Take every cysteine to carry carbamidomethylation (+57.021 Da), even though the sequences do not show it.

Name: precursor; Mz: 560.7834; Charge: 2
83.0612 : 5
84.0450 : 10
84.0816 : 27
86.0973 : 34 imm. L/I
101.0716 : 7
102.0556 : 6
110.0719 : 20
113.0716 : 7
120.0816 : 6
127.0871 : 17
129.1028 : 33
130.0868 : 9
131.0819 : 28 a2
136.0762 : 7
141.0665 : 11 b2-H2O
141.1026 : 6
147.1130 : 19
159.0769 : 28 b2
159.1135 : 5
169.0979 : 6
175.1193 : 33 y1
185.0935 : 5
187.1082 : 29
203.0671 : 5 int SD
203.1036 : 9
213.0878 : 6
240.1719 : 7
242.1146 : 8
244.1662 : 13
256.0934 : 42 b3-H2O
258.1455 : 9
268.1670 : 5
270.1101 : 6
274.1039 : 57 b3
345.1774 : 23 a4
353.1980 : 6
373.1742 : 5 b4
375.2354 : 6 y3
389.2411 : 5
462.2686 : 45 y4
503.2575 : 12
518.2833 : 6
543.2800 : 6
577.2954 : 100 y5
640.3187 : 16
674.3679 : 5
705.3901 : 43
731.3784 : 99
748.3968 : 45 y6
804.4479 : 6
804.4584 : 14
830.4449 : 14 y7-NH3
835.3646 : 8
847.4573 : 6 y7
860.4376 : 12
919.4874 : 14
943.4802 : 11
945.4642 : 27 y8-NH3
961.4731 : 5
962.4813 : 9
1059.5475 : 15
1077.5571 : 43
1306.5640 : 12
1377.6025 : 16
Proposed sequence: ASDVK[Carbamyl]DSSLR
Probability correct: 90%
Close rivals: none found
Modifications: carbamylation on K5
Elemental formula: C44H77N15O19
Monoisotopic mass: 1119.5520 Da
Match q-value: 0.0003
Measured neutral mass: 1119.552 Da
Order not fixed by the main ion series: A1-S2, S8-L9

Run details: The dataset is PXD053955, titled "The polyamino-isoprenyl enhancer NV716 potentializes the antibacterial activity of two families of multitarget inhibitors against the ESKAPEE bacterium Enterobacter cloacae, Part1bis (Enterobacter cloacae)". The sample was sourced from Enterobacter cloacae. Sample conditions: strain: ATCC 23355; material: cell lysate; extract: streptavidin enrichment of click-labelled proteins. Protease for the digest: trypsin. Source instrument: Q Exactive Plus. Multiply charged fragments may be listed at their singly charged m/z, since the data were charge-deconvoluted.